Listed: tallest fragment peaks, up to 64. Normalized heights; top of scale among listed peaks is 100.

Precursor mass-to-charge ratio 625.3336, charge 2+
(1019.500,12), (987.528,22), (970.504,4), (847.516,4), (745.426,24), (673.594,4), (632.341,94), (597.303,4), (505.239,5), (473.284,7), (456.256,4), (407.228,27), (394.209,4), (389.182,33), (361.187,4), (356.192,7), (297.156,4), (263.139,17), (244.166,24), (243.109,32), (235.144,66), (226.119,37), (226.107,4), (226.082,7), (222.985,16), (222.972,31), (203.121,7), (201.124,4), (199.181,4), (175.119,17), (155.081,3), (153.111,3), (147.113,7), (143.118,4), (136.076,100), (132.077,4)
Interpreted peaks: y1 +K at 147.113, y2 +P at 244.166, y3 +Y at 407.228, y5 +PQ at 632.341, y6 +L at 745.426, y8 +NQ at 987.528, b2 +YV at 263.139, b4 +NQ at 505.239, y8-NH3 at 970.504, a2 at 235.144, int. PQ at 226.119, int. NQ at 243.109, int. NQL at 356.192, int. PQY at 389.182, immonium Y at 136.076
Likeliest peptide: YVNQLPQYPK
Est. probability: 99%
Calculated monoisotopic mass: 1248.6503 Da
Precursor error: +1.9 ppm
Explained intensity: 77%
From protein: Mitogen-activated protein kinase (KK1_021418, A0A151UCT4)
Residues: 275-284
Protein's organism: Cajanus cajan
Order taken from the database: Y1-V2, N3-Q4, P6-Q7

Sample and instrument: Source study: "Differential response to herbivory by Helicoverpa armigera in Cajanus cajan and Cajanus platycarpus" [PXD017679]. Organism: Cajanus cajan. Experimental condition: material: leaf. Proteolysis was carried out with trypsin. Which instrument? Q Exactive HF.